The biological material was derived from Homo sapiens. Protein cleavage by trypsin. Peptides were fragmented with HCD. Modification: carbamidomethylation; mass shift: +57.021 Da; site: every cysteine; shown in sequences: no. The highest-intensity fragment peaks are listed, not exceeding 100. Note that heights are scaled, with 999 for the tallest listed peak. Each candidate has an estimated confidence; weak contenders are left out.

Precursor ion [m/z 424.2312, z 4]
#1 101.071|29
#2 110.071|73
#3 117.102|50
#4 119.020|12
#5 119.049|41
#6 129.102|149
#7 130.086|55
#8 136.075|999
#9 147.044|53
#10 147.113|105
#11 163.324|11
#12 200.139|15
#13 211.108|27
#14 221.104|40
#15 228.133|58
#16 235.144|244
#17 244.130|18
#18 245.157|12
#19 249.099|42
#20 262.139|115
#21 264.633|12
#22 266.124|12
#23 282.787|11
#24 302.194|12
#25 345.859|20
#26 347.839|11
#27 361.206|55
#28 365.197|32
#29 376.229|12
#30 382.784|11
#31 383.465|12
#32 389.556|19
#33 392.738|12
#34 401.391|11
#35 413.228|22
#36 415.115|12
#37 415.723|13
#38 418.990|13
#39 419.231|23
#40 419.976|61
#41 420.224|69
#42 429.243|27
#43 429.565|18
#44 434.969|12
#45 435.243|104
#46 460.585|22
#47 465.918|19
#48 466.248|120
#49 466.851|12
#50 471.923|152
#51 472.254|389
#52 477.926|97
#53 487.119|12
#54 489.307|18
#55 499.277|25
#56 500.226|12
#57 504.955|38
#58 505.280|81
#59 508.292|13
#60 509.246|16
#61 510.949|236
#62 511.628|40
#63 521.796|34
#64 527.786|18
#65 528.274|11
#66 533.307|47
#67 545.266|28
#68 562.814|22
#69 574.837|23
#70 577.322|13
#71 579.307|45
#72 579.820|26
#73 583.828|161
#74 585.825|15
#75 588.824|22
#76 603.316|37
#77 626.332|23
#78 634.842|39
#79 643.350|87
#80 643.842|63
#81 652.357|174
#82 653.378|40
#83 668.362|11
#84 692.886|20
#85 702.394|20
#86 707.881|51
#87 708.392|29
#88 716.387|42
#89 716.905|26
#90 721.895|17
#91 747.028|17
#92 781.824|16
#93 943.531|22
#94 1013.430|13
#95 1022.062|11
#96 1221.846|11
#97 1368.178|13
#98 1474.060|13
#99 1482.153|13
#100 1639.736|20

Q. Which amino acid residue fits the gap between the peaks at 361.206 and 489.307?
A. The gap is 128.101, which matches lysine (K), residue mass 128.095.

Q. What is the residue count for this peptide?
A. The peptide is 14 residues long.

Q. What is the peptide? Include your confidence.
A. YVQHTYRTGVKVDK
Confidence in the match: confident, 99%

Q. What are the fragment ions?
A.
147.113: y1
262.139: y2
361.206: y3
489.307: y4
245.157: y4(2+)
533.307: y9(2+)
583.828: y10(2+)
389.556: y10(3+)
652.357: y11(2+)
435.243: y11(3+)
716.387: y12(2+)
477.926: y12(3+)
510.949: y13(3+)
383.465: y13(4+)
264.633: b4(2+)
603.316: b10(2+)
129.102: y1-18
130.086: y1-17
244.130: y2-18
643.350: y11-18(2+)
643.842: y11-17(2+)
545.266: b9-17(2+)
707.881: b12-18(2+)
235.144: a2
419.976: p-17(4+)
200.139: VQ-28 internal
228.133: VQ internal
266.124: QH internal
101.071: Q immonium
110.071: H immonium
136.075: Y immonium
420.224: p-17(4+) 13C